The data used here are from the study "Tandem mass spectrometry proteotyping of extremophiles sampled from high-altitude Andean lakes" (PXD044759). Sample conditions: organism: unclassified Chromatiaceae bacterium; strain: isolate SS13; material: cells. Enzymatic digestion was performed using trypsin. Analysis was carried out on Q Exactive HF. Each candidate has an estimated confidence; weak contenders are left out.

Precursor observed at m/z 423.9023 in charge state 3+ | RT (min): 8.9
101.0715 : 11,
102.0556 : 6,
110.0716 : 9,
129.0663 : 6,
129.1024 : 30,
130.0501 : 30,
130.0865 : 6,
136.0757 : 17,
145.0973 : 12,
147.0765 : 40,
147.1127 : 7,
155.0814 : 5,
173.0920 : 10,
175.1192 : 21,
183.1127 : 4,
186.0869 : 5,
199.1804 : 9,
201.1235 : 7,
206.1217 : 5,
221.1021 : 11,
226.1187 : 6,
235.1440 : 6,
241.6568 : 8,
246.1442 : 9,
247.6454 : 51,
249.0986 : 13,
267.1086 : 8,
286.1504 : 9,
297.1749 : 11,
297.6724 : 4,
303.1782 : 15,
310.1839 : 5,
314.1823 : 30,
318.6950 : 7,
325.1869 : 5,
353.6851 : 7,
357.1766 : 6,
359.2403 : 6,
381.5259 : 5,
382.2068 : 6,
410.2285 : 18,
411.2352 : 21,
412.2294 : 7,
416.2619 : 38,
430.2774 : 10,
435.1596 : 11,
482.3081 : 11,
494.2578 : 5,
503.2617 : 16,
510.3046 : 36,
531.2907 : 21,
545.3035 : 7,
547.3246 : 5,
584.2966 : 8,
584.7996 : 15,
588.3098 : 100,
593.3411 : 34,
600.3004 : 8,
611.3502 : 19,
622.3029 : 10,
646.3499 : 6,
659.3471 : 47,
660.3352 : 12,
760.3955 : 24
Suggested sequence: KGAGPVTAGDIQR
Chance of being right: 99%
Modifications: none; Bonds covered: 9 of 12; Precursor neutral mass: 1268.685 Da; Residues whose order the peaks leave open: K1-G4
Ion assignments: {"y_5": 588.3098, "y_6": 659.3471, "y_3": 416.2619, "b_6": 510.3046, "b_7-H2O": 593.3411, "b_4": 314.1823, "y_7": 760.3955, "y_1": 175.1192, "b_5": 411.2352, "y_4": 531.2907, "b_7": 611.3502, "y_2": 303.1782, "int TA-CO": 145.0973, "immonium Q": 101.0715, "b_7-H2O++": 297.1749, "a_6": 482.3081, "int TA": 173.0920, "y_2-NH3": 286.1504, "int VT": 201.1235, "int GA": 129.0663, "int DIQ": 357.1766, "int AGP": 226.1187, "int GAG": 186.0869, "int AGPV": 325.1869, "b_5++": 206.1217, "int GP": 155.0814, "int VT-H2O": 183.1127}